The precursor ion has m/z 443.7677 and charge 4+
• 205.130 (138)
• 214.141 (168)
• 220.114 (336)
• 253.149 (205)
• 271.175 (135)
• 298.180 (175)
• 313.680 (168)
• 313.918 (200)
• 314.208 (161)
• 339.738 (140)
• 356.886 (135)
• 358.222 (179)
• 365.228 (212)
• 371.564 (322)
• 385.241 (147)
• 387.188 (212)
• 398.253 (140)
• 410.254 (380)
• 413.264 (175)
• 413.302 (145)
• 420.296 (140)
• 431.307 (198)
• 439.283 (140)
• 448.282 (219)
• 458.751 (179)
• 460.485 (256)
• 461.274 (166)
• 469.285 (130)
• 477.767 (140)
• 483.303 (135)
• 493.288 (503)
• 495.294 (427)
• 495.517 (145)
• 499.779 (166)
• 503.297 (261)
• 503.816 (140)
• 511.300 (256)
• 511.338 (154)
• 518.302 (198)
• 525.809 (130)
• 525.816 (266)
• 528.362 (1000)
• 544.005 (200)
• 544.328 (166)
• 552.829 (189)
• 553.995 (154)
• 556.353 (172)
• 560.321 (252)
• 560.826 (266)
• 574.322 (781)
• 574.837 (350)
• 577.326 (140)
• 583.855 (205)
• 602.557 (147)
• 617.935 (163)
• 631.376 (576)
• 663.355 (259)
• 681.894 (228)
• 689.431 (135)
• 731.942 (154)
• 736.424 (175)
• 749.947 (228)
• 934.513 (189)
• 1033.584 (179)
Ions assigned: b4 at 410.254; y3 at 431.307; a5 at 483.303; b5-H2O at 493.288; b5 at 511.300; y4-NH3 at 511.338; y9-NH3²⁺ at 525.809; y4 at 528.362; b11²⁺ at 574.322; y11²⁺ at 631.376; y12²⁺ at 681.894; b10 at 1033.584
Rank 1: GRPVTPPRTANPPKKR [good, 90%]
Formula: C77H134N28O20; Calculated monoisotopic mass: 1771.0329 Da; Precursor mass error: +4.9 ppm; Explained intensity: 31%; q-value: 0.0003; Observed mass: 1771.042 Da

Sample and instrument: Biological source: Mus musculus. Conditions of this sample: material: muscle; extract: endogenous peptide extract. Which protease was used? None; the peptides were measured undigested. The mass spectrometer used for acquisition was timsTOF HT.